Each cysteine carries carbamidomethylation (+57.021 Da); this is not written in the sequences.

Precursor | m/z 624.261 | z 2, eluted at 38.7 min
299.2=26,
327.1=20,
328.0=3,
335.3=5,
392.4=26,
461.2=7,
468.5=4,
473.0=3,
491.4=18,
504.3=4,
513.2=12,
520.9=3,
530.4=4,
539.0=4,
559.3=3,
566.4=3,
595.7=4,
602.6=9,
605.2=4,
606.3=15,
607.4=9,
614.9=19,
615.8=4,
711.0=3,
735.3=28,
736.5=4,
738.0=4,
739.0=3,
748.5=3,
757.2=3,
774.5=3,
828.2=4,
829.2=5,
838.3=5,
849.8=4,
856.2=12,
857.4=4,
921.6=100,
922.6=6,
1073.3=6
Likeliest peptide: YYWN[Deamidated]EVGCR, probability 0.95
Formula: C56H74N14O17S
Neutral mass: 1246.507 Da
Order not fixed by the main ion series: N4-E5
Annotation: [(921.6, "y7"), (735.3, "y6"), (392.4, "y3"), (299.2, "a2"), (327.1, "b2"), (614.9, "prec-H2O^2+"), (491.4, "y4"), (856.2, "b6"), (513.2, "b3"), (461.2, "y7^2+"), (1073.3, "b8"), (922.6, "y7 M+1"), (335.3, "y2"), (838.3, "b6-H2O"), (736.5, "y6 M+1"), (757.2, "b5")]

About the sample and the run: The sample comes from Verticillium longisporum. Sample details: strain: Vl43; material: culture supernatant (exoproteome); medium: simulated xylem medium; time: 4 days in test medium after 4 days pre-culture. The protease used was trypsin. Instrument = LTQ Orbitrap Velos; fragmentation = CID. Fragments were measured at unit resolution, so match them within 0.5 m/z.